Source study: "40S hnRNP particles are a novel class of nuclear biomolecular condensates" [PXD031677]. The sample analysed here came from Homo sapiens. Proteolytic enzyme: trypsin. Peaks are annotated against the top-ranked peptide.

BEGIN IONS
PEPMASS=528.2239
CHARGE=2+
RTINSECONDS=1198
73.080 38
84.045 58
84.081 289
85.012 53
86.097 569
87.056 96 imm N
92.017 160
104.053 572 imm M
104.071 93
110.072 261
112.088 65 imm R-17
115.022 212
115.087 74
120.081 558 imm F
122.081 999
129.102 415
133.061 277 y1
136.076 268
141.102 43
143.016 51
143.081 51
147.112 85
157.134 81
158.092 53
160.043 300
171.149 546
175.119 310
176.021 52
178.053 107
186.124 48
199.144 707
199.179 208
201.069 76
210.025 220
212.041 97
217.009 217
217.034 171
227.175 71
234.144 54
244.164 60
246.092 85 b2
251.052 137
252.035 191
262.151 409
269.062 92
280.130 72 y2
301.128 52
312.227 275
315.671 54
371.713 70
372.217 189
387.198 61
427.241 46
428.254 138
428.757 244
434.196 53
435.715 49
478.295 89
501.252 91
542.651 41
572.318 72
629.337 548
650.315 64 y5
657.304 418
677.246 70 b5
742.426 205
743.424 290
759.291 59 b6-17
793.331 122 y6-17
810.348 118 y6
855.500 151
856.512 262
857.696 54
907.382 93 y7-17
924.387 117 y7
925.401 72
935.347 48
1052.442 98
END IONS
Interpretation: MNC(cam)DRVFN
Match probability: 85%
Close rivals: anything else (15%)
Modifications: carbamidomethylation on C3
Molecular formula: C42H66N14O14S2
Calculated mass: 1054.4324 Da
Precursor mass error: +0.8 ppm
Intensity explained: 17%
Cleavages seen: 6 of 7
Neutral mass: 1054.433 Da
Termini: one end was not made by the enzyme